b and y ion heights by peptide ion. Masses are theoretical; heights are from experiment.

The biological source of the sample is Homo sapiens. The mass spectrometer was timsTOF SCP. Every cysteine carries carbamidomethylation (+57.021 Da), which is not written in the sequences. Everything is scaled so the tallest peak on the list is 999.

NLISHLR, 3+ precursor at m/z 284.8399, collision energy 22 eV
213.135 958 y3 2+
256.651 786 y4 2+
288.203 590 y2
425.262 483 y3
512.294 999 y4
625.378 319 y5

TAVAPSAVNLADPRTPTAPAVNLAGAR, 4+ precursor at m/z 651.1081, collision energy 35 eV
272.160 999 b3
343.198 333 b4
601.342 312 y6
697.388 94 b8
700.410 395 y7
746.423 510 y15 2+
839.455 624 y17 2+
868.500 541 y9
953.019 603 y19 2+

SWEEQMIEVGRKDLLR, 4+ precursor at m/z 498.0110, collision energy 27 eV
274.119 374 b2
288.203 313 y2
401.287 394 y3
403.161 380 b3
429.269 489 y7 2+
478.804 442 y8 2+
516.314 482 y4
532.204 428 b4
543.325 999 y9 2+
599.867 496 y10 2+
644.409 374 y5
660.262 455 b5
665.387 707 y11 2+
794.875 306 b13 2+

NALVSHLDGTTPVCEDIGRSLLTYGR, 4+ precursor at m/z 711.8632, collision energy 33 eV
299.171 247 b3
395.204 651 y3
398.240 112 b4
425.725 494 b8 2+
496.251 606 y4
568.333 719 y10 2+
625.846 999 y11 2+
690.367 864 y12 2+
735.415 528 b7
770.383 819 y13 2+
819.917 314 y14 2+
850.442 449 b8
868.443 561 y15 2+
907.463 618 b9
918.967 225 y16 2+
1008.511 550 b10
1055.515 101 y19 2+
1109.559 427 b11
1112.057 483 y20 2+
1250.685 258 y11

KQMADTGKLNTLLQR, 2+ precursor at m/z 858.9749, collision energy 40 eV
257.161 550 b2
303.178 703 y2
416.262 500 y3
459.238 999 b4
529.346 255 y4
574.265 469 b5
675.313 571 b6
857.520 714 y7
860.429 438 b8
1042.637 316 y9

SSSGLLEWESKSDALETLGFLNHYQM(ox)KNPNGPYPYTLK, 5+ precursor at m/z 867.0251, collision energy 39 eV
260.197 76 y2
319.125 575 b4
361.245 325 y3
432.209 613 b5
441.242 325 y7 2+
545.293 356 b6
575.301 522 y10 2+
621.361 409 y5
632.322 318 y11 2+
674.336 325 b7
696.370 454 y12 2+
703.825 575 b13 2+
739.344 250 b14 2+
795.886 371 b15 2+
833.917 507 y14 2+
860.415 999 b8
881.477 492 y7
915.448 553 y15 2+
938.498 409 y8
967.473 288 b18 2+
1040.999 477 y17 2+
1149.594 159 y10

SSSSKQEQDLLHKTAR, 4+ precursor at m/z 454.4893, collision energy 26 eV
306.682 741 y5 2+
347.204 634 y3
363.224 999 y6 2+
475.299 634 y4
541.309 784 y9 2+
602.296 666 b11 2+
605.831 956 y10 2+
612.358 107 y5
725.442 387 y6

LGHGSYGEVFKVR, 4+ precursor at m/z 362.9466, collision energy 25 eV
274.187 957 y2
402.282 999 y3
549.351 436 y4
588.296 689 b11 2+
648.419 830 y5
834.483 703 y7

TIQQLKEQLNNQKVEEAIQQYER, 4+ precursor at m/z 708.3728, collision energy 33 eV
215.139 916 b2
304.162 379 y2
343.198 426 b3
418.717 574 y6 2+
467.225 379 y3
471.256 490 b4
584.340 268 b5
595.283 703 y4
696.859 555 y11 2+
723.342 999 y5
833.468 342 b14 2+
836.426 333 y6
841.478 92 b7
962.510 472 b16 2+
1036.506 407 y8
1165.548 204 y9

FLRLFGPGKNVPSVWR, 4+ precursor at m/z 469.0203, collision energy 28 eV
361.198 999 y2
417.261 352 b3
460.267 746 y3
508.806 830 b9 2+
530.345 506 b4
547.299 563 y4
615.361 844 b11 2+
644.352 619 y5
677.413 478 b5
734.435 366 b6
743.420 718 y6
1016.604 676 b9

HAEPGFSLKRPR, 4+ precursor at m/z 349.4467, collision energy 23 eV
320.148 381 b6 2+
338.146 773 b3
378.746 999 y6 2+
452.280 999 y7 2+
480.791 803 y8 2+
492.220 206 b5
529.317 319 y9 2+
756.484 309 y6

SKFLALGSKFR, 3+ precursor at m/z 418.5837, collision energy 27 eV
216.134 257 b2
274.166 251 b5 2+
297.672 240 y5 2+
322.187 260 y2
354.214 152 y6 2+
363.203 224 b3
389.732 356 y7 2+
402.734 207 b8 2+
446.274 215 y8 2+
450.282 287 y3
476.287 320 b4
519.808 260 y9 2+
537.314 315 y4
547.324 174 b5
594.336 999 y5
707.420 179 y6
717.429 63 b7
778.457 212 y7
891.541 61 y8

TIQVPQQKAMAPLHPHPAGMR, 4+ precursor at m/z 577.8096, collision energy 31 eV
334.668 488 y6 2+
343.198 153 b3
383.195 595 y7 2+
442.266 465 b4
451.724 999 y8 2+
531.271 915 y5
556.793 496 y10 2+
563.308 633 b10 2+
668.330 465 y6
693.350 69 y13 2+
757.398 595 y14 2+
765.382 511 y7
820.951 389 b15 2+
821.427 290 y15 2+
902.441 336 y8
983.517 137 y18 2+
1112.578 343 y10

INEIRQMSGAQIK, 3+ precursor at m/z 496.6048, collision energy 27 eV
260.197 379 y2
357.177 371 b3
377.714 923 b6 2+
388.255 492 y3
459.293 530 y4
509.777 401 y9 2+
516.314 272 y5
566.319 666 y10 2+
603.346 310 y6
614.809 394 b11 2+
630.840 325 y11 2+
687.862 999 y12 2+
734.387 144 y7
754.421 144 b6
1228.610 333 b11